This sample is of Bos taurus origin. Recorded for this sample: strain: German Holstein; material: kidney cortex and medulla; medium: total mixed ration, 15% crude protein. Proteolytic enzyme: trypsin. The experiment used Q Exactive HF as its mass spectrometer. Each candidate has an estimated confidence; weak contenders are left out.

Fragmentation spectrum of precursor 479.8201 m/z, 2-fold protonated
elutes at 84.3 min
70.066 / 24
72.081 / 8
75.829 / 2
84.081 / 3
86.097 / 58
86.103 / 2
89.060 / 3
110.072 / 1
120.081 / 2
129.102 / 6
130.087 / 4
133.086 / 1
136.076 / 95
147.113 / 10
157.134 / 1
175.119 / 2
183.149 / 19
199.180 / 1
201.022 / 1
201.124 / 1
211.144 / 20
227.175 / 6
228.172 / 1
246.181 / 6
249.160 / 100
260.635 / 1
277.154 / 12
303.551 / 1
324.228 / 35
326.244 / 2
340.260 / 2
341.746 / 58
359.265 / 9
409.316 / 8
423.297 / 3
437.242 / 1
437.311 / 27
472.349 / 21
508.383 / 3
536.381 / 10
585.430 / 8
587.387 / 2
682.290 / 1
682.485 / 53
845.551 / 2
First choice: LYPILLVK, probability 0.99
Molecular formula: C49H83N9O10
Theoretical neutral mass: 957.6263 Da
Bonds covered: 7 of 7
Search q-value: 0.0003
Taxon: Bos taurus
Neutral mass: 957.626 Da
Residues the ladder does not order: none
Assignments: 249.160 [a2] | 136.076 [immonium Y] | 341.746 [y6(2+)] | 86.097 [immonium L/I] | 682.485 [y6] | 324.228 [internal-PIL] | 437.311 [internal-PILL] | 70.066 [immonium P] | 472.349 [y4] | 211.144 [internal-PI] | 183.149 [internal-PI-CO] | 277.154 [b2] | 536.381 [internal-PILLV] | 147.113 [y1] | 359.265 [y3] | 585.430 [y5] | 72.081 [immonium V] | 129.102 [y1-H2O] | 227.175 [internal-IL] | 246.181 [y2] | 130.087 [y1-NH3] | 84.081 [immonium K-NH3] | 340.260 [internal-ILL] | 326.244 [internal-LLV] | 845.551 [y7] | 228.172 [y2-H2O] | 199.180 [internal-IL-CO]